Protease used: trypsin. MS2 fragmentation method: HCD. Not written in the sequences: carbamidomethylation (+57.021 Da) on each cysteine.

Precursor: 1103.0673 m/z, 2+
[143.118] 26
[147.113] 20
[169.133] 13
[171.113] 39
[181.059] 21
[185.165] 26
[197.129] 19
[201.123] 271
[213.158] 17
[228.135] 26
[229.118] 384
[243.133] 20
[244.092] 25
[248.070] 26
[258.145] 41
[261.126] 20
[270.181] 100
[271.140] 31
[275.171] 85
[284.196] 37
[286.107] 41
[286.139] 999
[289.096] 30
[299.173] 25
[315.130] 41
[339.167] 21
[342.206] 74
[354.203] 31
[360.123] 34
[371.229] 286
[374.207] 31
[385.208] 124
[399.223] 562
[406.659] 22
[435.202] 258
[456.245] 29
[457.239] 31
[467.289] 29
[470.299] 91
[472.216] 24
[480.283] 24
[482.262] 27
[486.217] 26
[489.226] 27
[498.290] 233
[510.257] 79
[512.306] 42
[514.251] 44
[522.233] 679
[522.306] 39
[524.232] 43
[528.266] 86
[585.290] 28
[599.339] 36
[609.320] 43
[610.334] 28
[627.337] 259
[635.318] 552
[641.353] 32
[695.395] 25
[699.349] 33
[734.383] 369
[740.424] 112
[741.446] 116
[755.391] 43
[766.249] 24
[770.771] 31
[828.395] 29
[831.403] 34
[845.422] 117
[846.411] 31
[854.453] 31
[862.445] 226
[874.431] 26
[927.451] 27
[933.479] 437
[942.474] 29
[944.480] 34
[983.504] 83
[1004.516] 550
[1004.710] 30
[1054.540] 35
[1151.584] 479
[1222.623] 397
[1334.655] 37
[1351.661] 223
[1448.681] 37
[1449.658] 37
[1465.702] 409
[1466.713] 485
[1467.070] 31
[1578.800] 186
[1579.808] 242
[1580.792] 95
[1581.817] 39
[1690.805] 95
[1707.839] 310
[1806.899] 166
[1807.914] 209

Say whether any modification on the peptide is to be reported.
None.

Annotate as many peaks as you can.
286.139 is b3; 522.233 is y4; 399.223 is b4; 635.318 is y5; 1004.516 is y9; 1466.713 is y13 iso1; 1151.584 is y10; 933.479 is y8; 1465.702 is y13; 1222.623 is y11; 229.118 is b2; 734.383 is y6; 1707.839 is y15; 371.229 is a4; 201.123 is a2; 627.337 is b6; 435.202 is y3; 1579.808 is y14 iso1; 498.290 is b5; 862.445 is y7; 1351.661 is y12; 1807.914 is y16 iso1; 1578.800 is y14; 1806.899 is y16; 845.422 is y7-NH3; 740.424 is b7; 270.181 is GLV internal; 1690.805 is y15-NH3; 470.299 is a5; 275.171 is y2; 983.504 is b9; 609.320 is b6-H2O; 315.130 is NEA internal; 258.145 is a3; 171.113 is IG internal; 1448.681 is y13-NH3; 284.196 is IGL internal; 599.339 is a6; 1054.540 is b10; 271.140 is AAQ internal; 854.453 is b8; 289.096 is CQ internal; 456.245 is VELN internal; 228.135 is LN internal; 486.217 is ELNE internal; 143.118 is IG-CO internal; 248.070 is SC internal; 185.165 is LV-CO internal; 299.173 is AQV internal; 244.092 is NE internal; 480.283 is b5-H2O; 243.133 is EL internal; 147.113 is y1; 213.158 is LV internal

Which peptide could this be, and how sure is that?
DIGLVELNEAFAAQVLSCQK - 0.99

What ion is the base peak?
That's b3 at m/z 286.139, in other words the first 3 residues (DIG), charge 1+.

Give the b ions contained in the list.
b2, b3, b4, b5, b6, b7, b8, b9 and b10.